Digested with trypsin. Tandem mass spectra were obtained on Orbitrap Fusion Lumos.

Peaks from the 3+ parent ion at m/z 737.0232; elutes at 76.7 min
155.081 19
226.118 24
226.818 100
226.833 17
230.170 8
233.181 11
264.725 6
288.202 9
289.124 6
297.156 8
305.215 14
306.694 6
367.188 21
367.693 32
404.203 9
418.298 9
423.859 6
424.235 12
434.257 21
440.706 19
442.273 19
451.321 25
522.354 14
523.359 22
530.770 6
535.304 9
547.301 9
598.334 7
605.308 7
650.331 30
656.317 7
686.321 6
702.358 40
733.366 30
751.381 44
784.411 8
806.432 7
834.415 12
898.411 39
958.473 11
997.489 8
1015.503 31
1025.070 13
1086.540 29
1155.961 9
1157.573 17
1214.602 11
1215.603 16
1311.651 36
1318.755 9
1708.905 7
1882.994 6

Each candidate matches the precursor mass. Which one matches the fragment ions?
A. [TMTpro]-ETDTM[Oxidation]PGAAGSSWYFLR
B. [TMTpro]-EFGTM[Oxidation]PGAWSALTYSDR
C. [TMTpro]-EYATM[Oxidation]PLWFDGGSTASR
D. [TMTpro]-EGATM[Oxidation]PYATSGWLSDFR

A, peptide [TMTpro]-ETDTM[Oxidation]PGAAGSSWYFLR.

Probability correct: 0.99
Identified fragments:
| m/z | ion |
|---|---|
| 226.118 | PGA internal |
| 288.202 | y_2 |
| 297.156 | PGAA internal |
| 305.215 | tag ion |
| 434.257 | b_1 |
| 535.304 | b_2 |
| 598.334 | y_4 |
| 650.331 | b_3 |
| 656.317 | y_12^2 |
| 733.366 | b_4-H2O |
| 751.381 | b_4 |
| 784.411 | y_5 |
| 834.415 | b_5-CH4SO |
| 898.411 | b_5 |
| 958.473 | y_7 |
| 997.489 | y_8-H2O |
| 1015.503 | y_8 |
| 1086.540 | y_9 |
| 1157.573 | y_10 |
| 1214.602 | y_11 |
| 1215.603 | y_11 isotope |
| 1311.651 | y_12 |